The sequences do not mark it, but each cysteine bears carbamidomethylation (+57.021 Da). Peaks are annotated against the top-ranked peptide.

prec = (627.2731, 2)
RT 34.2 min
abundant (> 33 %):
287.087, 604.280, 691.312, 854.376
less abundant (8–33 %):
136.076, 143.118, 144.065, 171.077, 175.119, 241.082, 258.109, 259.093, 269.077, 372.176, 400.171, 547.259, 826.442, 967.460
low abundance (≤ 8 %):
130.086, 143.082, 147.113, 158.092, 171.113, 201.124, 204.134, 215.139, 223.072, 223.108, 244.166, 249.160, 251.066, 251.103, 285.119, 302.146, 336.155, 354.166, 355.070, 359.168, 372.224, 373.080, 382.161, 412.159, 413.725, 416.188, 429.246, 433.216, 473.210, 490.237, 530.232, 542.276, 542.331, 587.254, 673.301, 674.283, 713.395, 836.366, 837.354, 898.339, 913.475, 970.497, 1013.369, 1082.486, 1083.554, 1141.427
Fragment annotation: 175.12 is y1, 433.22 is y5, 490.24 is y6, 547.26 is y7, 604.28 is y8, 691.31 is y9, 854.38 is y10, 967.46 is y11, 1082.49 is y12, 287.09 is b2, 400.17 is b3, 158.09 is y1-NH3, 302.15 is y3-NH3, 359.17 is y4-NH3, 416.19 is y5-NH3, 473.21 is y6-NH3, 530.23 is y7-NH3, 587.25 is y8-NH3, 673.30 is y9-H2O, 674.28 is y9-NH3, 836.37 is y10-H2O, 837.35 is y10-NH3, 269.08 is b2-H2O, 382.16 is b3-H2O, 144.07 is a1, 259.09 is a2, 372.18 is a3, 223.11 is int. YS-CO, 251.10 is int. YS, 136.08 is imm(Y)
Rank 1: [Acetyl]-EDIYSGGGGGGSR
Conf.: 0.99
Next best: none in contention
Formula: C50H76N16O22
Monoisotopic mass: 1252.5320 Da
Matched intensity: 76%
Bonds covered: 9 of 12
Measured neutral mass: 1252.532 Da
Residues the ladder does not order: G9-S12

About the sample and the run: The sample was prepared from Homo sapiens. Sample conditions: clinical group: histologically normal; time: fetal; material: ovary; extract: SDS-PAGE gel protein fractionation; method: gel fractionation, LTQ Orbitrap Velos; fraction: 18. Protein digestion was performed with trypsin. Acquired with HCD fragmentation.